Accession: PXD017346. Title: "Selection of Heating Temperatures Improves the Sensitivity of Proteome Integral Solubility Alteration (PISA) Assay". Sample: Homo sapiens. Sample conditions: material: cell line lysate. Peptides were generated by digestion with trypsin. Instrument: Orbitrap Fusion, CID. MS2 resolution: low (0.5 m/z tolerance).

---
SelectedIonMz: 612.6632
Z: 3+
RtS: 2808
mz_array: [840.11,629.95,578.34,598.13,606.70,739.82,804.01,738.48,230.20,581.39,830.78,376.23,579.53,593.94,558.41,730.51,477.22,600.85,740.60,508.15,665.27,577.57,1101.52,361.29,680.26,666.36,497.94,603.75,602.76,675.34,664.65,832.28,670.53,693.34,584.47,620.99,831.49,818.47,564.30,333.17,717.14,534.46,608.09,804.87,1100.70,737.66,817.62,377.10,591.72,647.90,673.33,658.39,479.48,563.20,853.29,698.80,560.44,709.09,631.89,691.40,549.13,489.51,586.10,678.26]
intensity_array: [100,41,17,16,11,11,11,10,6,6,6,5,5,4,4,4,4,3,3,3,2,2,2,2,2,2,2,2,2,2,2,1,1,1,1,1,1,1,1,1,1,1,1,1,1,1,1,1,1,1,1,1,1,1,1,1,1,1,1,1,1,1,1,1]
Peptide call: (+229.16)-MFIGGLSWDTTK(+229.16) and a sodium ion in place of a proton (+21.982 Da), position not fixed by the fragments, probability 0.90
Species: Homo sapiens
Peaks accounted for:
376.23 → y1
477.22 → y2
578.34 → y3
1101.52 → y7
665.27 → y10++
738.48 → y11++
361.29 → b1
508.15 → b2
629.95 → b9++
606.70 → precursor-H2O+++
377.10 → y1 isotope
579.53 → y3 isotope